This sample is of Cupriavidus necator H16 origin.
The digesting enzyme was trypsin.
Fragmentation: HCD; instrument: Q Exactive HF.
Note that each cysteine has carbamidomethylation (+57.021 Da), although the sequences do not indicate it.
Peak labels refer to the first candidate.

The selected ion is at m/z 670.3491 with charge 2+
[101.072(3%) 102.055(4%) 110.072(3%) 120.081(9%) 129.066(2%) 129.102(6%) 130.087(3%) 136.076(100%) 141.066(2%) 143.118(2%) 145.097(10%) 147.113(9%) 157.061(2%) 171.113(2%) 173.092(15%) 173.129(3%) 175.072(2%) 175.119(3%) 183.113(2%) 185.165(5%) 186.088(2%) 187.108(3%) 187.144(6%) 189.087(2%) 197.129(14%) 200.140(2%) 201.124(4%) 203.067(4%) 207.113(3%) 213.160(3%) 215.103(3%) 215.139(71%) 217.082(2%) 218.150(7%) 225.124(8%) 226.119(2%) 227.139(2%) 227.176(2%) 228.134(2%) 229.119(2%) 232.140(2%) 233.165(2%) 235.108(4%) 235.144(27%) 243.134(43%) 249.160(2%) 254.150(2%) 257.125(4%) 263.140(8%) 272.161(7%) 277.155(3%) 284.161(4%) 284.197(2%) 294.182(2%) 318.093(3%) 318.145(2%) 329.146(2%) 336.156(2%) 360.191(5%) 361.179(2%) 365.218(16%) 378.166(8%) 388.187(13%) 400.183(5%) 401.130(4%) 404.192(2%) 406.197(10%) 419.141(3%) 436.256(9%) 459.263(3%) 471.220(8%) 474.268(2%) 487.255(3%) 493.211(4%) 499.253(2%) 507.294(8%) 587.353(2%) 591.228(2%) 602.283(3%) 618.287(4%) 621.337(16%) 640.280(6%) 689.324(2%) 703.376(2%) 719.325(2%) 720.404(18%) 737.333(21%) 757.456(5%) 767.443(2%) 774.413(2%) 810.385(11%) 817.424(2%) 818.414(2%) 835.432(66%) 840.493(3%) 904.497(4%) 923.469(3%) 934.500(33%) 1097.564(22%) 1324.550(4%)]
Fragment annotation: [(147.11, "y1 +K"), (218.15, "y2 +A"), (365.22, "y3 +F"), (436.26, "y4 +A"), (507.29, "y5 +A"), (621.34, "y6 +N"), (720.40, "y7 +V"), (835.43, "y8 +D"), (934.50, "y9 +V"), (1097.56, "y10 +Y"), (243.13, "b2 +EL"), (406.20, "b3 +Y"), (129.10, "y1-H2O"), (130.09, "y1-NH3"), (200.14, "y2-H2O"), (201.12, "y2-NH3"), (703.38, "y7-NH3"), (817.42, "y8-H2O"), (225.12, "b2-H2O"), (388.19, "b3-H2O"), (487.26, "b4-H2O"), (602.28, "b5-H2O"), (102.06, "a1"), (215.14, "a2"), (186.09, "internal NA"), (187.11, "internal VD-CO"), (215.10, "internal VD"), (235.14, "internal YV-CO"), (249.16, "internal LY-CO"), (257.13, "internal NAA"), (263.14, "internal YV"), (277.16, "internal LY"), (329.15, "internal DVN"), (378.17, "internal YVD"), (400.18, "internal DVNA"), (404.19, "internal NAAF"), (120.08, "immonium F"), (136.08, "immonium Y")]
First choice: ELYVDVNAAFAK
Probability: 99%
PTMs: none
Theoretical neutral mass: 1338.6820 Da
Precursor mass error: +1.3 ppm
Share of listed intensity explained: 70%
Bond coverage: 10 of 11
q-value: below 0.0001
From protein: Sulfate-binding protein (cysP, Q0K9H7)
Protein positions: 36-47
Organism: Cupriavidus necator
Precursor neutral mass: 1338.684 Da
Order not shown by the fragments: E1-L2
Likely interfering peptide: YATVM[Oxidation]GLLLEGR, charge 2, m/z 669.86; its peaks: y1 175.12, y2 232.14, b2 235.11, b3 336.16, y4 474.27, y5 587.35, y7 757.46, y8 904.50